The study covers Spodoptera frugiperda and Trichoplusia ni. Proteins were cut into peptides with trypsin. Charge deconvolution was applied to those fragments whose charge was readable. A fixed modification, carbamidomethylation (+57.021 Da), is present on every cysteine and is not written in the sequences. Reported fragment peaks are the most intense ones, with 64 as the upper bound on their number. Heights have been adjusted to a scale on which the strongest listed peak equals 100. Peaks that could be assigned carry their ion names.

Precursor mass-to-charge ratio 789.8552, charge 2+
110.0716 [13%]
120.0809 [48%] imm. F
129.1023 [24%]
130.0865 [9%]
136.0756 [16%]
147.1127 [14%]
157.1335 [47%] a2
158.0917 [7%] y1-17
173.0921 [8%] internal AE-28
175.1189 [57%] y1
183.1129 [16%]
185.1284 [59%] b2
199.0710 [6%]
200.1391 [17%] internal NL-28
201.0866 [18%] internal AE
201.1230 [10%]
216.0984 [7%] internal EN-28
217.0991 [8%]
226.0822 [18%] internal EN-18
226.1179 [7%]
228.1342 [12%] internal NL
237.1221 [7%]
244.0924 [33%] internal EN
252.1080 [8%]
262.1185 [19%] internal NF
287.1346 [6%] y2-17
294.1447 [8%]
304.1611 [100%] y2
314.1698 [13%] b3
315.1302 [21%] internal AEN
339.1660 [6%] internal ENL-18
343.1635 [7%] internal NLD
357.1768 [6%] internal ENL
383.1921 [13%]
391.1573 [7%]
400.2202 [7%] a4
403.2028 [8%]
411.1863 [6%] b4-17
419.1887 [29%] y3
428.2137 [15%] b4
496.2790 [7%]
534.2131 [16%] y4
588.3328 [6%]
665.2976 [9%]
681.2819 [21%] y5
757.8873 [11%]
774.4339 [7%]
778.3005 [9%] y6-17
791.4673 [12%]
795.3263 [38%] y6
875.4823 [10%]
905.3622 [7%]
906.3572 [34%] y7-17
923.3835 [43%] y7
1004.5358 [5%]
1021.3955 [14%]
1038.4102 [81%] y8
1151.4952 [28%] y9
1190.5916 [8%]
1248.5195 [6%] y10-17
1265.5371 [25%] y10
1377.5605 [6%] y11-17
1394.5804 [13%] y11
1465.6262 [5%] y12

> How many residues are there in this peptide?
13 residues long.

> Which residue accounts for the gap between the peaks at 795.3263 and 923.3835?
The residue matching the gap of 128.0572 is glutamine (Q), residue mass 128.0586.

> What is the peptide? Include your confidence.
IAENLDQNFDDER (prob. 99%)